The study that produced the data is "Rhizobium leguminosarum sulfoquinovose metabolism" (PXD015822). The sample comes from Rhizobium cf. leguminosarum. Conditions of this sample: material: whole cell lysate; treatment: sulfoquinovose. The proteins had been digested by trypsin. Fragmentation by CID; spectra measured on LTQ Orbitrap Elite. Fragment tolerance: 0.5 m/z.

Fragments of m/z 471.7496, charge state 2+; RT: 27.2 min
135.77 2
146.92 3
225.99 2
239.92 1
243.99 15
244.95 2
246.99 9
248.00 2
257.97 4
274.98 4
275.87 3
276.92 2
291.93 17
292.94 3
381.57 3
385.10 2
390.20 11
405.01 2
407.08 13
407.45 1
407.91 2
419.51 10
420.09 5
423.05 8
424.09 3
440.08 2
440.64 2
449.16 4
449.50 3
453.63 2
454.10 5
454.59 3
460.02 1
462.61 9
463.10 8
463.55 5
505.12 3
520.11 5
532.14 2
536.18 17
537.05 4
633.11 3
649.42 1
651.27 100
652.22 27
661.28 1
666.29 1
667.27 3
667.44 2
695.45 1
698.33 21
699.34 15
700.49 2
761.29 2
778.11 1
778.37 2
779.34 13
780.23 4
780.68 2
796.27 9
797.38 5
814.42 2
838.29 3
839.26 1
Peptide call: YKDIFEK - 0.99
Chemical formula: C45H67N9O13
Precursor error: -1.3 ppm
Explained intensity: 61%
Order taken from the database: none
Ions assigned:
135.77 2 unknown
146.92 3 y1
225.99 2 unknown
239.92 1 unknown
243.99 15 unknown
244.95 2 unknown
246.99 9 unknown
248.00 2 unknown
257.97 4 y2-H2O
274.98 4 b2-NH3
275.87 3 unknown
276.92 2 unknown
291.93 17 b2
292.94 3 unknown
381.57 3 unknown
385.10 2 unknown
390.20 11 y6(2+) or b3-NH3
405.01 2 unknown
407.08 13 b3
407.45 1 unknown
407.91 2 unknown
419.51 10 unknown
420.09 5 unknown
423.05 8 y3
424.09 3 y3 13C
440.08 2 unknown
440.64 2 unknown
449.16 4 unknown
449.50 3 unknown
453.63 2 unknown
454.10 5 unknown
454.59 3 unknown
460.02 1 unknown
462.61 9 p-H2O(2+)
463.10 8 unknown
463.55 5 unknown
505.12 3 unknown
520.11 5 b4
532.14 2 unknown
536.18 17 y4
537.05 4 y4 13C
633.11 3 unknown
649.42 1 unknown
651.27 100 y5
652.22 27 y5 13C
661.28 1 unknown
666.29 1 unknown
667.27 3 b5
667.44 2 unknown
695.45 1 unknown
698.33 21 unknown
699.34 15 unknown
700.49 2 unknown
761.29 2 y6-H2O
778.11 1 unknown
778.37 2 unknown
779.34 13 y6
780.23 4 y6 13C
780.68 2 unknown
796.27 9 b6
797.38 5 b6 13C
814.42 2 unknown
838.29 3 unknown
839.26 1 unknown